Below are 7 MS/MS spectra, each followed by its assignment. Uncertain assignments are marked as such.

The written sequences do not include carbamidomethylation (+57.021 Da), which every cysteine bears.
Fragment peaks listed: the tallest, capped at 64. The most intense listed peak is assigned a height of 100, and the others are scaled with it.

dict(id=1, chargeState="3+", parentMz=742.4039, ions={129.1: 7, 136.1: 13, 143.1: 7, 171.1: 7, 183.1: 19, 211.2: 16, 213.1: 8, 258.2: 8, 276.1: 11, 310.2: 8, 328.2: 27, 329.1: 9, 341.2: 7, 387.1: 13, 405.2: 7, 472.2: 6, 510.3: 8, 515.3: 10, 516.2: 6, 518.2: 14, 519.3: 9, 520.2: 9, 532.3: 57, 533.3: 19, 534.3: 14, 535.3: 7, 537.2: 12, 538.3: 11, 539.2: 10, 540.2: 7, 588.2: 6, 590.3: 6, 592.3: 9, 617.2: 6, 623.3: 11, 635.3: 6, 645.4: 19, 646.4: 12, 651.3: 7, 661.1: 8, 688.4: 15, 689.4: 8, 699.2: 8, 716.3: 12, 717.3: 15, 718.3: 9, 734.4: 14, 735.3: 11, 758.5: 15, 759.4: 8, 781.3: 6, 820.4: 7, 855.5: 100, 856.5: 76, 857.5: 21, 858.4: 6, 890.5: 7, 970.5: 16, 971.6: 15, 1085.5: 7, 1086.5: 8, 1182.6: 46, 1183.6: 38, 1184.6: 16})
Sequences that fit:
#1 VTFSNGQPIVPDDPIIPFIR (prob. 90%)
Formula: C104H161N25O29
Precursor mass error: +0.3 ppm
Protein match: Isocitrate dehydrogenase [NADP] (Tery_0071, Q11A94)
Location: 14-33
Ion assignments:
183.1 → b2-H2O
515.3 → y4-NH3
532.3 → y4
533.3 → y4 M+1
588.2 → b6-H2O
592.3 → y10²⁺
645.4 → y5
716.3 → b7-H2O
717.3 → b7-NH3
718.3 → b7-NH3 M+1
734.4 → b7
758.5 → y6
759.4 → y6 M+1
855.5 → y7
970.5 → y8
1085.5 → y9
1182.6 → y10
1183.6 → y10 M+1

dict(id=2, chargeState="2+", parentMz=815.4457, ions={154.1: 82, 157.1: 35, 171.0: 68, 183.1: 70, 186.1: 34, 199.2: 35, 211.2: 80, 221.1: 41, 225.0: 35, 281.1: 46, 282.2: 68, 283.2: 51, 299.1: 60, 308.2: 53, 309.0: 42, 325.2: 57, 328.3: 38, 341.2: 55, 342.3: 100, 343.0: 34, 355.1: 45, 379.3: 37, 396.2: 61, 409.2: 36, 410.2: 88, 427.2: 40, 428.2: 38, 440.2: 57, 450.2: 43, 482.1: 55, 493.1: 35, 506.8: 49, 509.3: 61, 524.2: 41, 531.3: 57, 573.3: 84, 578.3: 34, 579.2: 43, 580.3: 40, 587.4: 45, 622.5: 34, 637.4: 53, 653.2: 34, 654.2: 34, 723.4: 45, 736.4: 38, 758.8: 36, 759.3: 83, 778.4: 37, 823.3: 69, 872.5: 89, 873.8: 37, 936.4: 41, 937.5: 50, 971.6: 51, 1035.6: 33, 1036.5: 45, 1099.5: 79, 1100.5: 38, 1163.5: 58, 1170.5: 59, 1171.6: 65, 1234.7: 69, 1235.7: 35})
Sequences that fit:
#1 ANPLAQVLSVAMM(ox)LR (prob. 55%)
#2 ANPLAQVLSVAM(ox)MLR (prob. 45%)
Too few site-determining ions to place the modification firmly.
Protein match: 3-isopropylmalate dehydrogenase (leuB, Q10WI3)
Location: 294-308
Ion assignments, assuming the first:
186.1 → b2
396.2 → b4
450.2 → b5-NH3
578.3 → b6-NH3
637.4 → y5
736.4 → y6
823.3 → y7
936.4 → y8
1035.6 → y9
1163.5 → y10
1234.7 → y11
1235.7 → y11 M+1

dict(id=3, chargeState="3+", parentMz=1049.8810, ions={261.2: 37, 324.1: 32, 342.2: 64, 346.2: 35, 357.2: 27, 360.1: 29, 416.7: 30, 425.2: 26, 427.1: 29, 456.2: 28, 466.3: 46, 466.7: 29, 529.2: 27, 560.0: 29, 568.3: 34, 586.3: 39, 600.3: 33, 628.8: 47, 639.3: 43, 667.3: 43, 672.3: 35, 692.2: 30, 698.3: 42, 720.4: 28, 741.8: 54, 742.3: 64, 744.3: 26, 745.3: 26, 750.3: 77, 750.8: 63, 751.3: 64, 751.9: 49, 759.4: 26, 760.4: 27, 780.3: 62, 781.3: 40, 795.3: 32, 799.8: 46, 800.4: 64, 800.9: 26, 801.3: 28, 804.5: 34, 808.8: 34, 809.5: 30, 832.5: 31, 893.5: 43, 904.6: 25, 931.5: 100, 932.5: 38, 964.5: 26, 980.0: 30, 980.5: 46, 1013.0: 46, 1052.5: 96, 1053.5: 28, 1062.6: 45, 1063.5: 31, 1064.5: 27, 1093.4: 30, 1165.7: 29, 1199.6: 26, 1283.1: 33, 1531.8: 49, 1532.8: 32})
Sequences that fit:
#1 RLPNTHLVMHGSSSVPEDLLAIINEYGGK (prob. 99%)
Formula: C138H223N39O43S
Precursor mass error: +0.9 ppm
Protein match: Fructose-1,6-bisphosphate aldolase (Tery_4099, Q10XB7)
Location: 223-251
Ion assignments:
261.2 → y3
360.1 → b6²⁺
416.7 → b7²⁺
466.3 → b8²⁺
600.3 → b10²⁺
628.8 → b11²⁺
667.3 → y6
672.3 → b12²⁺
759.4 → b14²⁺
780.3 → y7
781.3 → y7 M+1
808.8 → b15²⁺
832.5 → b7
893.5 → y8
931.5 → b8
932.5 → b8 M+1
964.5 → y9
1062.6 → b9
1063.5 → b9 M+1
1199.6 → b10
1531.8 → y14
1532.8 → y14 M+1

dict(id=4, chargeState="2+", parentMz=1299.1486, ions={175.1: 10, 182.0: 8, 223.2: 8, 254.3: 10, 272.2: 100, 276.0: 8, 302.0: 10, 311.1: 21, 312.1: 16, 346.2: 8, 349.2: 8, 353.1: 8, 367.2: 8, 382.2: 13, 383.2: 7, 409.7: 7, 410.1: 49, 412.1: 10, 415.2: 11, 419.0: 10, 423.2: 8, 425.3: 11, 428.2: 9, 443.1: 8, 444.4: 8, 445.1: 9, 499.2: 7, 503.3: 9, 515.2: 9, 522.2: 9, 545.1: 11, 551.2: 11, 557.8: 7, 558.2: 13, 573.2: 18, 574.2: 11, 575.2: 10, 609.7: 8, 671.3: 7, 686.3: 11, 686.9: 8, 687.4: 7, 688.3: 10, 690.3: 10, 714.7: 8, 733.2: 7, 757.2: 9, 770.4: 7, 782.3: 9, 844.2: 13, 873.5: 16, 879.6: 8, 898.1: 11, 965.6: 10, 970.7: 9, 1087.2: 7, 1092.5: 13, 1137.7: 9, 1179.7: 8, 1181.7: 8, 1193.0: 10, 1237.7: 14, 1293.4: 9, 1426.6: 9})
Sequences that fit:
#1 (pyro)-QAQVYLASPYTAAASALTGYVTDPR (prob. 90%)
Formula: C117H177N29O38
Precursor mass error: +0.7 ppm
Protein match: Homoaconitate hydratase family protein (Tery_2728, Q111B2)
Location: 412-436
Ion assignments:
175.1 → y1
272.2 → y2
311.1 → b3
382.2 → a4
410.1 → b4
573.2 → b5
686.3 → b6
733.2 → y6-NH3
757.2 → b7
1092.5 → y10

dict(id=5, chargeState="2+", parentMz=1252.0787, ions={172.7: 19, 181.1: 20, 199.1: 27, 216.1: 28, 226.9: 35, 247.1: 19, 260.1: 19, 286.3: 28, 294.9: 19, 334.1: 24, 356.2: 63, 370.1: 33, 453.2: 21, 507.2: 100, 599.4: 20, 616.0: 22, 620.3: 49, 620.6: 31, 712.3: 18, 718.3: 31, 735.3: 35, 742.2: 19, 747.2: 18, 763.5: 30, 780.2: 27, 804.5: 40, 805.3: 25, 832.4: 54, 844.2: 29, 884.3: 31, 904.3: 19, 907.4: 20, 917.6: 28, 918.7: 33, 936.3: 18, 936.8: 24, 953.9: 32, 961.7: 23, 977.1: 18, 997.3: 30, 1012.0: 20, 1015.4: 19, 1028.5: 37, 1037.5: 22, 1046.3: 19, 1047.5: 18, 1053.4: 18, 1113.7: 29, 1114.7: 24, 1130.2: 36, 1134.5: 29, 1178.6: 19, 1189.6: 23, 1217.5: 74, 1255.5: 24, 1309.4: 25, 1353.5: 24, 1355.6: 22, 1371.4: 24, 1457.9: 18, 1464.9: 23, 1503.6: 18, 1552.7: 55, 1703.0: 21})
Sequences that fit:
#1 NQPEEPQQYNDNEIAIIGMSGR (prob. 90%)
Formula: C104H163N31O39S
Precursor mass error: -0.7 ppm
Protein match: Beta-ketoacyl synthase (Tery_3821, Q10Y09)
Location: 2-23
Ion assignments:
507.2 → y5
620.3 → y6
804.5 → y8
917.6 → y9
953.9 → y17²⁺
1552.7 → y14

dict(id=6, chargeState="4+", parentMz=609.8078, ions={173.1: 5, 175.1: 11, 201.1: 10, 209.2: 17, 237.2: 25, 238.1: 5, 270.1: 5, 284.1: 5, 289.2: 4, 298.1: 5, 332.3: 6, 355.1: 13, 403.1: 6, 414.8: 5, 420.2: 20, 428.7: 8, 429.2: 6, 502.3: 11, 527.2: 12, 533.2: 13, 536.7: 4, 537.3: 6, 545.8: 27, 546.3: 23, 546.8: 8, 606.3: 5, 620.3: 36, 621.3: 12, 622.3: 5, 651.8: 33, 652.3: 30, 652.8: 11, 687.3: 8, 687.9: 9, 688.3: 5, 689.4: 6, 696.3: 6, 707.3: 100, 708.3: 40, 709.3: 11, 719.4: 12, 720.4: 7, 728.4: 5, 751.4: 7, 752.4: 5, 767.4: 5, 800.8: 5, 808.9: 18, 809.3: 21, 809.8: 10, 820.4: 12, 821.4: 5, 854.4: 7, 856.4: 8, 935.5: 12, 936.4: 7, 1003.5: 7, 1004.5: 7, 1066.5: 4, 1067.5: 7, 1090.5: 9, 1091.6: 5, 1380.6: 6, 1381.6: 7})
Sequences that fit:
#1 HVLQQLHFSPDAQDISSLMNR (prob. 99%)
Formula: C105H166N32O33S
Precursor mass error: +0.2 ppm
Protein match: Fructose-1,6-bisphosphatase class 1 (fbp, Q118F5)
Location: 30-50
Ion assignments:
175.1 → y1
209.2 → a2
237.2 → b2
289.2 → y2
332.3 → b3-H2O
403.1 → y3-NH3
420.2 → y3
428.7 → b7²⁺
502.3 → b8²⁺
533.2 → y4
545.8 → b9²⁺
606.3 → b5
620.3 → y5
621.3 → y5 M+1
651.8 → b11²⁺
687.3 → b12²⁺
689.4 → y6-H2O
707.3 → y6
708.3 → y6 M+1
719.4 → b6
751.4 → b13²⁺
809.3 → b14²⁺
820.4 → y7
821.4 → y7 M+1
856.4 → b7
935.5 → y8
936.4 → y8 M+1
1003.5 → b8
1090.5 → b9

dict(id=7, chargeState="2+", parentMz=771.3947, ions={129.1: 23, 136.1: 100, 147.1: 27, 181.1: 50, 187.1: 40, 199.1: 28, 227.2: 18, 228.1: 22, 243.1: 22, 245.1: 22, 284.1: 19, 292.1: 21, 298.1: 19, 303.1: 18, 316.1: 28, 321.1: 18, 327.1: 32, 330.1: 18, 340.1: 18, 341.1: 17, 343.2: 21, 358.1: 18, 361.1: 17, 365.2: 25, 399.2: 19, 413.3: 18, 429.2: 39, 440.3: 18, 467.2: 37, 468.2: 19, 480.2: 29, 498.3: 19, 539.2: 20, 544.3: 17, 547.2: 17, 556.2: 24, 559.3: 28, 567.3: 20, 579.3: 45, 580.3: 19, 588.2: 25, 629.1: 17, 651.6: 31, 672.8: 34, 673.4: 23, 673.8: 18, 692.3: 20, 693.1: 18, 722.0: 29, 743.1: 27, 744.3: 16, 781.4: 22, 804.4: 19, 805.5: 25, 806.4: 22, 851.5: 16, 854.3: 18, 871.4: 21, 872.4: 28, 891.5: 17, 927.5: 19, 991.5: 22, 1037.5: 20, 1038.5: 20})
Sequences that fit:
#1 YQGSDSVLIVDFAK (prob. 99%)
Formula: C70H108N16O23
Precursor mass error: -1.6 ppm
Protein match: 5-oxoprolinase (ATP-hydrolyzing) (Tery_1019, Q117C9)
Location: 586-599
Ion assignments:
129.1 → y1-H2O
147.1 → y1
292.1 → b2
321.1 → a3
365.2 → y3
480.2 → y4
579.3 → y5
580.3 → y5 M+1
692.3 → y6
805.5 → y7
991.5 → y9

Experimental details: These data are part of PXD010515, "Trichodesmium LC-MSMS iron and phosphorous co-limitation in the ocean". The sample analysed here came from Trichodesmium erythraeum IMS101. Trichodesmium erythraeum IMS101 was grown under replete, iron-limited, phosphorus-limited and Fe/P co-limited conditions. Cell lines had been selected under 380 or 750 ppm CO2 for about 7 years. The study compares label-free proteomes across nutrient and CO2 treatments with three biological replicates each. Proteins extracted, embedded in polyacrylamide tube gel, reduced, alkylated, trypsin digested, peptides extracted; label-free LC-MS/MS on Orbitrap Fusion. Recorded for this sample: strain: IMS101. The proteins were cleaved with trypsin. Acquisition was done on Orbitrap Fusion. Fragment tolerance: 0.5 m/z.